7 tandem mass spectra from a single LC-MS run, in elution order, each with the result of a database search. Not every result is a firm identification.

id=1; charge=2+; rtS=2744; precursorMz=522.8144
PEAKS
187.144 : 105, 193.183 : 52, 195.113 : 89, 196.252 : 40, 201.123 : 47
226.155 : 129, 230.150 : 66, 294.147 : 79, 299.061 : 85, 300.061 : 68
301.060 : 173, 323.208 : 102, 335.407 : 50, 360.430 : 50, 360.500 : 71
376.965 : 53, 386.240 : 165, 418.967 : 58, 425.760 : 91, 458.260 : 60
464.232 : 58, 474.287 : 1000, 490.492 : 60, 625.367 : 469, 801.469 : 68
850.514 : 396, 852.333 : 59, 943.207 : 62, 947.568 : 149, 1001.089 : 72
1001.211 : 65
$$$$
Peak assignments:
386.240  y4
625.367  y7 +PAA
850.514  y9 +PK
425.760  y9^2
947.568  y10 +P
474.287  y10^2
195.113  b2 +PP
201.123  y2-NH3
226.155  internal PK
323.208  internal PPK
Assignment: PPPKPAAPAAK, 0.80

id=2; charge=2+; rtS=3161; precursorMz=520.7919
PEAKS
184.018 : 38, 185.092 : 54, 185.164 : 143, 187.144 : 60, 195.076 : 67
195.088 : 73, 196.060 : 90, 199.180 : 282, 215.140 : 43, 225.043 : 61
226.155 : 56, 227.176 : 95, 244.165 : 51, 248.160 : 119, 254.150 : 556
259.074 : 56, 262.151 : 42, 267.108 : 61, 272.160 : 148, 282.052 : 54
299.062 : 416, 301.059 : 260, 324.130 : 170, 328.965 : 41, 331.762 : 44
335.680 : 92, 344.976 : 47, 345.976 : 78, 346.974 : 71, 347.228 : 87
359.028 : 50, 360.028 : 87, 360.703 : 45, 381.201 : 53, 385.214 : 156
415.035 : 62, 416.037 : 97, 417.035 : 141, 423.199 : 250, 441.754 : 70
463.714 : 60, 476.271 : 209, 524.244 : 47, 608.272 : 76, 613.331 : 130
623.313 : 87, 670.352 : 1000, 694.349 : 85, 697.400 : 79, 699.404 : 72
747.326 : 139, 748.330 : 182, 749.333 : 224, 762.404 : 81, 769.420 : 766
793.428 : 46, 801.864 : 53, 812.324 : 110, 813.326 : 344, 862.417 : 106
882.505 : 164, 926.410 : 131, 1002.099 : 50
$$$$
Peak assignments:
248.160  y2 +TK
347.228  y3 +V
476.271  y4 +E
613.331  y5 +H
670.352  y6 +G
335.680  y6^2
769.420  y7 +V
385.214  y7^2
882.505  y8 +I
441.754  y8^2
272.160  b3 +GTI
694.349  b7
254.150  b3-H2O
244.165  a3
187.144  internal TI-CO
195.088  internal GH
215.140  internal TI
267.108  internal HE
324.130  internal GHE
423.199  internal VGHE
Assignment: GTIVGHEVTK, 0.99
Monoisotopic mass: 1039.5662 Da

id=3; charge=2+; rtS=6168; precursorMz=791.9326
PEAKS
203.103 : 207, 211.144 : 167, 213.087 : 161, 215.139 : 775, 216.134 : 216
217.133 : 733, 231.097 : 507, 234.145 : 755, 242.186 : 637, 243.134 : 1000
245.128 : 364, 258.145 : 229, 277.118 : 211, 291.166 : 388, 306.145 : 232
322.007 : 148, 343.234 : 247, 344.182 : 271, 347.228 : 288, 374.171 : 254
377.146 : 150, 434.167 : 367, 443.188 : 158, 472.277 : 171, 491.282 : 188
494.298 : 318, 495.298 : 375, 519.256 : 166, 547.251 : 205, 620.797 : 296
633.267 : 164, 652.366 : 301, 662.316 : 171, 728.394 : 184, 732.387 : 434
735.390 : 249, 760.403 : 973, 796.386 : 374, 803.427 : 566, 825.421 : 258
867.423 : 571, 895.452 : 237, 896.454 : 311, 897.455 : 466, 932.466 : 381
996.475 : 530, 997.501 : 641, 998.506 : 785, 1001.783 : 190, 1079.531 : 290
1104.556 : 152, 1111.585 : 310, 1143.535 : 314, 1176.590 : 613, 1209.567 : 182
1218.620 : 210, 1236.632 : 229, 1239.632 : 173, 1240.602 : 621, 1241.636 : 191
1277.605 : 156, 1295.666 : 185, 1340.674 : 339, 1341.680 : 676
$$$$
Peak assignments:
234.145  y2 +SK
347.228  y3 +L
494.298  y4 +F
652.366  y6 +SA
895.452  y9 +AGD
242.186  b2 +LK
343.234  b3 +T
472.277  b4 +E
216.134  y2-H2O
998.506  b10-H2O
896.454  y9 isotope
897.455  y9 2nd isotope
Assignment: LKTELTAGDSAFLSK isolated at M+2, 0.99
Monoisotopic mass: 1579.8457 Da

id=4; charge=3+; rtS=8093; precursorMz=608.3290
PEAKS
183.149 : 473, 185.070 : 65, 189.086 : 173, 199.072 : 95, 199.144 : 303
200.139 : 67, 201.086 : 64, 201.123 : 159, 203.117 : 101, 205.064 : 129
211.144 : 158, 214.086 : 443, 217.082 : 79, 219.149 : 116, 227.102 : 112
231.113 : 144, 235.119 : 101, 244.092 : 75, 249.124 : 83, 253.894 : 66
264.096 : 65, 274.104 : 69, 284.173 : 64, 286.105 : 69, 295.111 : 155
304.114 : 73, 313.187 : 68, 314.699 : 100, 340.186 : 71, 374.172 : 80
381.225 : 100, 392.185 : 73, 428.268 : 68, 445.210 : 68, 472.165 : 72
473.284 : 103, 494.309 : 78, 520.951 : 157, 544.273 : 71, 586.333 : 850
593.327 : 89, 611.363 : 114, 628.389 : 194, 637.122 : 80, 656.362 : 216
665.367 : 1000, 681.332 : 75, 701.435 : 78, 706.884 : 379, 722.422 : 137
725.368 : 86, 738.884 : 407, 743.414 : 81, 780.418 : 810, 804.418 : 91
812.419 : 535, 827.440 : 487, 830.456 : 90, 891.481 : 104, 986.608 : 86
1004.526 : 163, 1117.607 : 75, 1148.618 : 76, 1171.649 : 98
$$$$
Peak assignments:
628.389  y5
314.699  y5^2
473.284  y8^2 +FAV
1171.649  y10 +PE
586.333  y10^2
665.367  y12^2 +GT
738.884  y13^2 +M[+15.9949]
812.419  y14^2 +F
199.144  b2 +VV
611.363  y5-NH3
656.362  y12-H2O^2
706.884  y13-CH4SO^2
780.418  y14-CH4SO^2
374.172  internal PEF
445.210  internal PEFA
544.273  internal PEFAV
Assignment: VVFM[+15.9949]GTPEFAVPSLRR isolated at M+1, 0.90
Monoisotopic mass: 1820.9607 Da

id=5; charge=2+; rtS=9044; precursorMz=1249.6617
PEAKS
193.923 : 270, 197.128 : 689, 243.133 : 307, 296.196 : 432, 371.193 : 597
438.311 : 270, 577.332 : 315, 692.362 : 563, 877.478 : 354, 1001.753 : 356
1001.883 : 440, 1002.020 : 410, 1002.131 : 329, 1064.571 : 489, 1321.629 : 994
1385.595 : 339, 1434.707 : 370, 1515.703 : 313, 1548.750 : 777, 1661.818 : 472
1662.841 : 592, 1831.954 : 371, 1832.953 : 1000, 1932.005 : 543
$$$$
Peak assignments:
692.362  y6
877.478  y8 +GK
1321.629  y12
1434.707  y13 +I
1548.750  y14 +N
1661.818  y15 +L
1831.954  y17 +GL
243.133  b2 +IE
371.193  b3 +Q
197.128  internal PV
296.196  internal PVV
1832.953  y17 isotope
Assignment: IEQPVVGLLNIGEEEGKGPDYLK isolated at M+1, 0.80; else IEQPVVGLLN[+0.9840]IGEEEGKGPDYLK, 0.05
The extra dalton could be deamidation or an isotope peak.

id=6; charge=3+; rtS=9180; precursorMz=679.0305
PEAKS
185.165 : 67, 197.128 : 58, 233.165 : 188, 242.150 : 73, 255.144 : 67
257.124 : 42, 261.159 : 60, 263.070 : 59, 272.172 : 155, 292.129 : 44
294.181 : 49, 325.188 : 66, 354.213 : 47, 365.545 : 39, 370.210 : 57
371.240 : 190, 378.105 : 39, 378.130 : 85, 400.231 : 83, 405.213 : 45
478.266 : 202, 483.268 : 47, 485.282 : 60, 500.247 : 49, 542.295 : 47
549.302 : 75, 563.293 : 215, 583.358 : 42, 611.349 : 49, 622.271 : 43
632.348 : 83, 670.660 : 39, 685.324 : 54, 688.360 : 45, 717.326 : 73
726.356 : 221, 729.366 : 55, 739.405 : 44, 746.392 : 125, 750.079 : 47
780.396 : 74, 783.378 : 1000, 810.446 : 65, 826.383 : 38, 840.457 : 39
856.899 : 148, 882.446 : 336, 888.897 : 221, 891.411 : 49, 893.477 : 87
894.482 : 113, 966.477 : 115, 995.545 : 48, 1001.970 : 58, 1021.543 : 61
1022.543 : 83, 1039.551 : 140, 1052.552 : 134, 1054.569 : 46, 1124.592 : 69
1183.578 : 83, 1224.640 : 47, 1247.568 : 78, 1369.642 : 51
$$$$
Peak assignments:
272.172  y2 +PR
400.231  y3 +Q
563.293  y4 +Y
726.356  y5 +Y
783.378  y6 +G
882.446  y7 +V
1052.552  y9 +GL
1224.640  y11 +TA
242.150  b3 +AGI
370.210  b5 +GA
611.349  b8 +GAL
739.405  b10 +GA
810.446  b11 +A
1039.551  b14 +TAG
255.144  y2-NH3
893.477  b12-H2O
1021.543  b14-H2O
583.358  a8
257.124  internal GAGA
292.129  internal YQ
894.482  b12-H2O isotope
1022.543  b14-H2O isotope
Assignment: AGIGAGALGAATAGLVGYYQPR isolated at M+1, 0.99
Monoisotopic mass: 2033.0694 Da

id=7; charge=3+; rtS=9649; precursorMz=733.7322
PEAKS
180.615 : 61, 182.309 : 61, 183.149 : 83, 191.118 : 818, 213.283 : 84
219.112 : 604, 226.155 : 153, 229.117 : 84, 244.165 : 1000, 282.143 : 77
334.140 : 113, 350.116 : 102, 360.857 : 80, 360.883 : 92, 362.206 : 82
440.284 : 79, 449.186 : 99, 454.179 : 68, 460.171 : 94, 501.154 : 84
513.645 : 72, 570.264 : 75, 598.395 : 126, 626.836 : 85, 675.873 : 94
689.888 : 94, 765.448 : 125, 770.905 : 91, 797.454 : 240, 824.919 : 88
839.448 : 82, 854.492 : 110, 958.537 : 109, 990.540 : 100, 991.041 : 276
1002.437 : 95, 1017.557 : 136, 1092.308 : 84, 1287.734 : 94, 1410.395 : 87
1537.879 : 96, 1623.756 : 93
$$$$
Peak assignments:
244.165  y2 +PK
440.284  y4 +PV
797.454  y14^2
990.540  y18^2
219.112  b2 +AF
226.155  y2-H2O
765.448  y14-CH4SO^2
958.537  y18-CH4SO^2
191.118  a2
334.140  internal FAD
991.041  y18^2 isotope
Assignment: AFADSLGLVM[+15.9949]HRPSLFPVPK isolated at M+1, 0.60

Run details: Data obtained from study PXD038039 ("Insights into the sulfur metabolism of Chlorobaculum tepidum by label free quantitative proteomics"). organism=Chlorobaculum tepidum TLS. Recorded for this sample: material: whole cell lysate; time: 40 hours post incubation. Digestion enzyme: trypsin. The fragments were produced by HCD.